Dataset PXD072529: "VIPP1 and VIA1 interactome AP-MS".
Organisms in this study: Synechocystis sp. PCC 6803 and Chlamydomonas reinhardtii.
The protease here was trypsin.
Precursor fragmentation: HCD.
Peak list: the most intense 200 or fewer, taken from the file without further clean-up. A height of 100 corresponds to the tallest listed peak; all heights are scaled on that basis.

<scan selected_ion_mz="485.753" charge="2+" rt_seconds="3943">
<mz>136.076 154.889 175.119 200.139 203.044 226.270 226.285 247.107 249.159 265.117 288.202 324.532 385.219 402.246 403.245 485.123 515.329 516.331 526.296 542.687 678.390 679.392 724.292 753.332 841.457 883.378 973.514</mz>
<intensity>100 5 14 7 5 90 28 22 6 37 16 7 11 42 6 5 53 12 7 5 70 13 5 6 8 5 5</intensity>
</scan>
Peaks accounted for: Y immonium at 136.076, y5 at 678.390, y4 at 515.329, y3 at 402.246, a2 at 265.117, y2 at 288.202, y1 at 175.119, y5 iso1 at 679.392, y4 iso1 at 516.331, y3-NH3 at 385.219, y6 at 841.457, y3 iso1 at 403.245
Best match: EYYLNIR - very strong
Mods: none; Molecular formula: C45H67N11O13; Explained intensity: 65%; Bonds covered: 6 of 6; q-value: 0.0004; Taxon: Chlamydomonas reinhardtii; Neutral mass: 969.491 Da